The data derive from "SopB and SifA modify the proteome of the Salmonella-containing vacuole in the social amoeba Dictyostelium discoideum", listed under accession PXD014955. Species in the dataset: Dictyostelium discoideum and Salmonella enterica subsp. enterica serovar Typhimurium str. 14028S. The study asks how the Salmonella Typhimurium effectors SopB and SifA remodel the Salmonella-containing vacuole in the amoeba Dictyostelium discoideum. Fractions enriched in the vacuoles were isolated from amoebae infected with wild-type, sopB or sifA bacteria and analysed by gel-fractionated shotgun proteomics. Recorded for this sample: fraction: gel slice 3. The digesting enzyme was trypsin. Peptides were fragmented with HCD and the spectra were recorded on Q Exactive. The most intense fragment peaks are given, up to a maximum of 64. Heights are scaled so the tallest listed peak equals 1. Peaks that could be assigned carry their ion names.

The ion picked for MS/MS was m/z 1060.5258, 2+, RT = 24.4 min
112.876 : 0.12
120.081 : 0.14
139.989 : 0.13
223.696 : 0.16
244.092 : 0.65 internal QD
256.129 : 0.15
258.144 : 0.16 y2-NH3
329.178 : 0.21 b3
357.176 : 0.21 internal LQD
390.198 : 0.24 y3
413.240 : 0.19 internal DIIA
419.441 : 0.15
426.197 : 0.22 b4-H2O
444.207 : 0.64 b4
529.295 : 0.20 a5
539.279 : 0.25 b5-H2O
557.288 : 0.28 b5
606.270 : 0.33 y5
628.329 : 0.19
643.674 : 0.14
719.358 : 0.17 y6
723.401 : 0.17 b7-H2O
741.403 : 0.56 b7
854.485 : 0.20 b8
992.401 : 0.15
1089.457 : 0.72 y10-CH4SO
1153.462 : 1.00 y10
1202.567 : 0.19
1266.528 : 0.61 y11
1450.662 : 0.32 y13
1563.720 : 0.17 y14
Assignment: SLQDIIAILGM[Oxidation]DDLSEDQK, probability 0.99
Intensity explained: 83%; Taxon: Dictyostelium discoideum; Order not fixed by the main ion series: S1-Q3, G10-D13, S15-E16, D17-K19